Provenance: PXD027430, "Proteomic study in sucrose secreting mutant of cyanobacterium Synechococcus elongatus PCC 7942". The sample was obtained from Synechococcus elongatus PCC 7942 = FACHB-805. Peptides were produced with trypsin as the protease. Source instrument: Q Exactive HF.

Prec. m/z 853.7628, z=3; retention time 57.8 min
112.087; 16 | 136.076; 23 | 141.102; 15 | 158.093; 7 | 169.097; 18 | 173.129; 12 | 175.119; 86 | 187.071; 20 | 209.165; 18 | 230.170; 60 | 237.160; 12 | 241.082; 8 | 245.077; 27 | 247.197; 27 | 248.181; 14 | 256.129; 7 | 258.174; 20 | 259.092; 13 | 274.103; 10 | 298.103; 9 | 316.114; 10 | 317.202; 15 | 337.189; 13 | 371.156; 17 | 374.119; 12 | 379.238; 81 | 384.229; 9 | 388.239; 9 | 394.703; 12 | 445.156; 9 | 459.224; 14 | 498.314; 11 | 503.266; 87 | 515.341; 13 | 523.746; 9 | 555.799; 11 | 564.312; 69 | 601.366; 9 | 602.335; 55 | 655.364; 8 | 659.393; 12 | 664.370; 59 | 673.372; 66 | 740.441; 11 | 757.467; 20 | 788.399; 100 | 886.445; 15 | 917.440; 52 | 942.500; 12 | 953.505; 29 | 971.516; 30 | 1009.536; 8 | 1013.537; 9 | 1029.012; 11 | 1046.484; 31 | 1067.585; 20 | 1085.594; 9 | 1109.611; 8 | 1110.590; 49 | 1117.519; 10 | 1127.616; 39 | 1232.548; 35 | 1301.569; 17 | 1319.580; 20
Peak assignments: 112.087 (imm R-NH3), 141.102 (int PA-CO), 158.093 (y1-NH3+), 169.097 (int PA), 175.119 (y1+), 187.071 (int AD), 230.170 (intact tag), 241.082 (int EE-H2O), 245.077 (int DE), 256.129 (int PAS), 258.174 (y4++), 259.092 (int EE), 274.103 (int ADS), 298.103 (int ADE-H2O), 316.114 (int ADE), 317.202 (b1+), 371.156 (int PASD), 374.119 (int DEE), 379.238 (y6++), 388.239 (b2+), 445.156 (int ADEE), 498.314 (y4-NH3+), 503.266 (b3+), 515.341 (y4+), 555.799 (y10-NH3++), 564.312 (y10++), 602.335 (b4+), 655.364 (b5-H2O+), 664.370 (y12++), 673.372 (b5+), 740.441 (y6-NH3+), 757.467 (y6+), 788.399 (b6+), 886.445 (y16++), 917.440 (b7+), 942.500 (y8-NH3+), 1013.537 (y9-NH3+), 1029.012 (y19++), 1046.484 (b8+), 1109.611 (y10-H2O+), 1110.590 (y10-NH3+), 1117.519 (b9+), 1127.616 (y10+), 1232.548 (b10+), 1301.569 (b11-H2O+), 1319.580 (b11+)
Peptide: (+229.16)-SADVADEEADSLPASDLEALRR [99%]
Modifications: a TMT 6/10/11-plex tag on the N-terminus
Calculated monoisotopic mass: 2558.2663 Da
Precursor mass error: +0.1 ppm
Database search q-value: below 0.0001
Protein: DUF3110 domain-containing protein (Synpcc7942_2578, O33700)
Protein's organism: Synechococcus elongatus
Stretches of unproven order: P13-D16, L17-E18, A19-R21